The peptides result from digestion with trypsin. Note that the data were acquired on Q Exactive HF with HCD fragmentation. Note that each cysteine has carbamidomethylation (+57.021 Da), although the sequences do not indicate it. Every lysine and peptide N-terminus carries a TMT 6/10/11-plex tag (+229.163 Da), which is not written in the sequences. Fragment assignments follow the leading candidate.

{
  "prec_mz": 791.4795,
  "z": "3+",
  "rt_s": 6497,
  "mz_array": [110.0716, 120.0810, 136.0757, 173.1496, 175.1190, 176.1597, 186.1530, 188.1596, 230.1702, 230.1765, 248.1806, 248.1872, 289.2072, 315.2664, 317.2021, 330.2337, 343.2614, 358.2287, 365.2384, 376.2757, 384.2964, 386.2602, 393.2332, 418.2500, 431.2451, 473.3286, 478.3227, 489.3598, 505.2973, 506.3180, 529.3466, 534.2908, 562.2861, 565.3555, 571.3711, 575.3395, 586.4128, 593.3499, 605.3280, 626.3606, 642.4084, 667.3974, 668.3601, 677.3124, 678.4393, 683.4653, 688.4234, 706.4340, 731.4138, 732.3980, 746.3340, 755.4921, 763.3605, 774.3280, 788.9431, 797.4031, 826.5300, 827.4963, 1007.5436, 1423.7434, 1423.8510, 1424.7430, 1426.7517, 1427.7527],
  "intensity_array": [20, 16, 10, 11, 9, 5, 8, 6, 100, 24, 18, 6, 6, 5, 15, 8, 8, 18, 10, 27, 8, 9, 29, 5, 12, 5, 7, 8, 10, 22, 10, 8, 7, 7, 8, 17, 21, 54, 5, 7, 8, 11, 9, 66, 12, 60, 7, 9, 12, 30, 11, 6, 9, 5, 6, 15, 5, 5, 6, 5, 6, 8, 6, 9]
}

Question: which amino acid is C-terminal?
K, lysine.

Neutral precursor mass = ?
The neutral mass is 2371.417 Da, from (m/z − 1.00728) × 3.

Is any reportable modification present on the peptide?
No, nothing to report.

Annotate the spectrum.
376.28 -> y1 +K | 489.36 -> y2 +L | 586.41 -> y3 +P | 683.47 -> y4 +P | 358.23 -> b1 +Q | 505.30 -> b2 +F | 668.36 -> b3 +Y | 797.40 -> b4 +E | 626.36 -> b6²⁺ +PK | 732.40 -> b8²⁺ +PD | 788.94 -> b9²⁺ +L | 330.23 -> a1 | 667.40 -> internal PKPD | 120.08 -> immonium F | 136.08 -> immonium Y | 230.17 -> whole tag

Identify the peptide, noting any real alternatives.
QFYEPKPDLLPPLK (0.99)

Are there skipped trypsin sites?
The peptide contains none.

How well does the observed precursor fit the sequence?
The calculated value is m/z 791.4781, and the resulting error is +1.8 ppm.

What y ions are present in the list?
y1, y2, y3 and y4.

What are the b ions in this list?
b1, b2, b3, b4, b6, b8 and b9.